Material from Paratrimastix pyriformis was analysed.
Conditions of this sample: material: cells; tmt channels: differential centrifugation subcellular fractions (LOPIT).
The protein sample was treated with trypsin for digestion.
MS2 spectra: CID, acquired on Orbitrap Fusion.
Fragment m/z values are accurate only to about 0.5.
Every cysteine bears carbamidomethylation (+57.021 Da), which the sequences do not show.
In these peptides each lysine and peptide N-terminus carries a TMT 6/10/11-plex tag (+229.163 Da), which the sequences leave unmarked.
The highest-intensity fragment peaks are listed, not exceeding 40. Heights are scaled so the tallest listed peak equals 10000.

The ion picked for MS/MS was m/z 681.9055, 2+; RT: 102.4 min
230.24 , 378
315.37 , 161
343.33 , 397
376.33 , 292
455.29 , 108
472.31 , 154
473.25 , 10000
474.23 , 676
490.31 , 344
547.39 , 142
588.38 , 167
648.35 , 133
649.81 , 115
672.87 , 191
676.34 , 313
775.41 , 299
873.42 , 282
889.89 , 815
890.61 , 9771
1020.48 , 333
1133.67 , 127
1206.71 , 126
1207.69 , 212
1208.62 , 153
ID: LFGEVDPK
Chance of being right: 0.99
Precursor mass error: +0.3 ppm
Source protein: glutamate--tRNA ligase (PAPYR_6554, A0ABQ8UM84)
Protein positions: 128-135
Organism: Paratrimastix pyriformis
Assigned peaks:
b1: 343.33
y1: 376.33
y2-18: 455.29
b2-18: 472.31
y2: 473.25
y2 M+1: 474.23
b2: 490.31
b3: 547.39
y3: 588.38
b4: 676.34
b5: 775.41
y6: 873.42
b6: 890.61
y7: 1020.48